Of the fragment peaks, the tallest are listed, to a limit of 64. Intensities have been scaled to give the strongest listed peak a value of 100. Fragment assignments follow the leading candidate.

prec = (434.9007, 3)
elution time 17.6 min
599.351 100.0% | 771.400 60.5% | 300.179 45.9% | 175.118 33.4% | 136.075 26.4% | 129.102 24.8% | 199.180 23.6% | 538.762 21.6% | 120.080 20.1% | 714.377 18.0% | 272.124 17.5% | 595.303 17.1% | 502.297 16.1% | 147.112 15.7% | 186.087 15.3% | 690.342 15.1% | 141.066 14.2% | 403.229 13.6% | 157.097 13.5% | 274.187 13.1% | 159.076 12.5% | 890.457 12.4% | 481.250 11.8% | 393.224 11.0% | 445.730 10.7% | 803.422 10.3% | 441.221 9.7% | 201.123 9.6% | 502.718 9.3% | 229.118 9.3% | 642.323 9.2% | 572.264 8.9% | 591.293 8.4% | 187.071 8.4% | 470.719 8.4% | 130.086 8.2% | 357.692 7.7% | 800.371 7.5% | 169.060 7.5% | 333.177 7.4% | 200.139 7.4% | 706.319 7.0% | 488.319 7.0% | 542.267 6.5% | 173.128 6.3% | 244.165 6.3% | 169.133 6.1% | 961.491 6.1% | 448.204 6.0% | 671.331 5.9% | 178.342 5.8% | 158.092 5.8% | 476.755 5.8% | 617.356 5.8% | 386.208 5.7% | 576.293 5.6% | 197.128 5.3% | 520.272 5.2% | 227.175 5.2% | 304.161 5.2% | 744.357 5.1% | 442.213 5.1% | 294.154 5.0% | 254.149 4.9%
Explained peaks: y1 +K = 147.112, y3 +AD = 333.177, y4 +D = 448.204, y5 +K = 576.293, y6 +N = 690.342, y7 +L = 803.422, y8 +S = 890.457, y8++ = 445.730, y9 +A = 961.491, y9++ = 481.250, y10++ +D = 538.762, y11++ +L = 595.303, b2 +IL = 227.175, y1-H2O = 129.102, y1-NH3 = 130.086, b9-H2O++ = 476.755, a2 = 199.180
Sequence: ILDASLNKDADK
Match confidence: very strong
Alternatives: n/a
Modifications: none
Formula: C55H95N15O21
Precursor error: -1.9 ppm
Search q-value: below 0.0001
Order not fixed by the main ion series: A10-D11
Apparently also in the isolation window: VGDPVEVR (2+), giving b2 = 157.097, y1 = 175.118, b3 = 272.124, y2 = 274.187, y3 = 403.229, y4 = 502.297, y5 = 599.351, y6 = 714.377, y7 = 771.400

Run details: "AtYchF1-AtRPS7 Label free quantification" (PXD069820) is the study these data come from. Sample species: Arabidopsis thaliana. Conditions of this sample: material: whole seedlings; time: 11 days old. The digest was prepared with trypsin. Note that the data were acquired on Orbitrap Fusion Lumos with HCD fragmentation.